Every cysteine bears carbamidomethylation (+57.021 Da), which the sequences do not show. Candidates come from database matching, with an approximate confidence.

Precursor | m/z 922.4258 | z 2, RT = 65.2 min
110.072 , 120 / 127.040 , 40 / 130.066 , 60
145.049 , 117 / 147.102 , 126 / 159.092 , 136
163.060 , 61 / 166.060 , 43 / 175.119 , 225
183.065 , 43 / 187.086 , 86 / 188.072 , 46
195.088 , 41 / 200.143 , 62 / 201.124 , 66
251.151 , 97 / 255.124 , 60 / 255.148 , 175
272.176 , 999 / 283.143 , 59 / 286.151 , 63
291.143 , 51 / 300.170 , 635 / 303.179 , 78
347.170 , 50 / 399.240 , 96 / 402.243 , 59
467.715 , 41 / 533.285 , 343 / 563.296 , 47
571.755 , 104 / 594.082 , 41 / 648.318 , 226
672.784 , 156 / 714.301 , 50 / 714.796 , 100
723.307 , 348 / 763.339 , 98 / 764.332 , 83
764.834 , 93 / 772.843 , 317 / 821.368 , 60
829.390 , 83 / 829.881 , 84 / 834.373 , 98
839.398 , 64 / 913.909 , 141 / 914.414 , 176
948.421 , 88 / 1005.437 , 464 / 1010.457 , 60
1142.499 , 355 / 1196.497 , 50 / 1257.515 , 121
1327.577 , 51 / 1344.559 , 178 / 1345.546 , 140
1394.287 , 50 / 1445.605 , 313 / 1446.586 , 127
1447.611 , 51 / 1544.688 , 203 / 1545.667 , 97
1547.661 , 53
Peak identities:
* 175.119 = y1+
* 303.179 = y2+
* 402.243 = y3+
* 533.285 = y4+
* 648.318 = y5+
* 763.339 = y6+
* 834.373 = y7+
* 948.421 = y8+
* 1005.437 = y9+
* 1142.499 = y10+
* 571.755 = y10++
* 1257.515 = y11+
* 1344.559 = y12+
* 672.784 = y12++
* 1445.605 = y13+
* 723.307 = y13++
* 1544.688 = y14+
* 772.843 = y14++
* 829.390 = y15++
* 300.170 = b2+
* 399.240 = b3+
* 839.398 = b7+
* 1010.457 = b9+
* 286.151 = y2-NH3+
* 714.301 = y13-H2O++
* 714.796 = y13-NH3++
* 764.332 = y14-NH3++
* 272.176 = a2+
* 913.909 = precursor-NH3++
* 195.088 = internal HG
* 201.124 = internal VT
* 110.072 = H immonium
* 159.092 = W immonium
* 764.834 = y14-NH3++ 13C
* 914.414 = precursor-NH3++ 13C
Proposed sequence: WIVTSDHGNADDMVQR
How sure: 99%
Alternative assignments: none close
PTMs: none
Elemental formula: C77H118N24O27S
Precursor mass error: +2.8 ppm
Share of listed intensity explained: 77%
Cleavages seen: 15 of 15

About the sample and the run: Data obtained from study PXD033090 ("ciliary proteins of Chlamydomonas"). Derived from Chlamydomonas reinhardtii. The study asks how different transition zone proteins control the protein composition of cilia in Chlamydomonas reinhardtii. Cilia were isolated from wild type and three transition zone mutants (tctn1, cep290, nphp4) and profiled by label-free proteomics. Recorded for this sample: strain: 21gr (CC-1690, mt+); genotype: wild type; material: cilia. Proteolytic enzyme: trypsin. Precursors were fragmented using HCD; instrument: Q Exactive HF.